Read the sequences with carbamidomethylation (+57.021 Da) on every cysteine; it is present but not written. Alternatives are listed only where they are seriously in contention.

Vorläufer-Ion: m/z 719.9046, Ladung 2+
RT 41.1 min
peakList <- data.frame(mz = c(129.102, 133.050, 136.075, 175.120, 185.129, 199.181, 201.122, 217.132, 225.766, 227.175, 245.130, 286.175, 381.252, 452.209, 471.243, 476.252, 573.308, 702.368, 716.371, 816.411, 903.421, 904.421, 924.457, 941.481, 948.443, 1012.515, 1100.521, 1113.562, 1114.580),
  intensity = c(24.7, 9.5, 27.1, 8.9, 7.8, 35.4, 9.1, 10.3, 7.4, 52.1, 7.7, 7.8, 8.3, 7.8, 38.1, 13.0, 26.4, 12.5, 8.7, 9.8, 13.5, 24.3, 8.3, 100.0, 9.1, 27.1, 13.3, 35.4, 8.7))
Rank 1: LLVTAPQQQNQAK, 90%
Modifications: none | Molecular formula: C62H107N19O20 | Calculated mass: 1437.7940 Da | Source protein: Vesicle transport protein USE1 (LOC101246592, A0A3Q7FMU6) | Location: 13-25 | Measured neutral mass: 1437.795 Da
Fragment assignments:
m/z 941.481: y_8
m/z 227.175: b_2
m/z 471.243: y_8++
m/z 1113.562: y_10
m/z 199.181: a_2
m/z 1012.515: y_9
m/z 129.102: y_1-H2O
m/z 201.122: y_2-NH3
m/z 716.371: y_6
m/z 924.457: y_8-NH3

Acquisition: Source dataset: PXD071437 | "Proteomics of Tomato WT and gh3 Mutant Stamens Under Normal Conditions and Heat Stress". The biological material was derived from Solanum lycopersicum. Proteomes of tomato Micro-Tom wild type and gh3 mutant stamens are compared. Stamens from 10 mm buds were sampled under normal conditions and after 5 days of heat stress. The design tests genotype and heat effects. Sample details: strain: Micro-Tom; material: stamens from 10 mm floral buds. Proteins were proteolysed with trypsin. MS instrument: Q Exactive.